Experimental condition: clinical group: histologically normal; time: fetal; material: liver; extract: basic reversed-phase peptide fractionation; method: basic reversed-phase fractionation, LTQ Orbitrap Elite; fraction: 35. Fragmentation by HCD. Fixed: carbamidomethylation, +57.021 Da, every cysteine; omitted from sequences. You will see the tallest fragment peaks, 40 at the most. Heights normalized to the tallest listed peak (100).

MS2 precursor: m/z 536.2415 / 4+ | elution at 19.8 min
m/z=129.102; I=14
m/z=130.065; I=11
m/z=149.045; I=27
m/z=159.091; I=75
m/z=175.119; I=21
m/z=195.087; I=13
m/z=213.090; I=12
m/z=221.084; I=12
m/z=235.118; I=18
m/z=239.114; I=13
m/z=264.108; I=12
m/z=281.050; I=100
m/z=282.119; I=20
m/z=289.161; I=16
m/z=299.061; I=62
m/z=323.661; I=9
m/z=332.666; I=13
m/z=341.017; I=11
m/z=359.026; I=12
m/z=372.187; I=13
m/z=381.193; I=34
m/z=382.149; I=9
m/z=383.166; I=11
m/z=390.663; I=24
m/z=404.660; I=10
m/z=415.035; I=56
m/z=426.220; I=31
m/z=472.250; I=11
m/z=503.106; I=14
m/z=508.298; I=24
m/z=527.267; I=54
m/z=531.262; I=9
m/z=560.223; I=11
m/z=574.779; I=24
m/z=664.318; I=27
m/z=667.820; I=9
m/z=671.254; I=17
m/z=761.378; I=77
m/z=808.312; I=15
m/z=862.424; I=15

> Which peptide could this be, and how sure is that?
* SGHTCQHWSAQTPHTHNR [confident, 99%]

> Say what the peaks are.
immonium W 159.09
y1 175.12
GH internal 195.09
PH internal 235.12
HT internal 239.11
b3-H2O 264.11
b3 282.12
y2 289.16
y5-H2O^2 323.66
y5^2 332.67
y6-H2O^2 372.19
y6^2 381.19
b4 383.17
b7^2 404.66
y3 426.22
y4 527.27
y9^2 531.26
y10^2 574.78
y11^2 667.82
b6 671.25
y6 761.38
b7 808.31
y7 862.42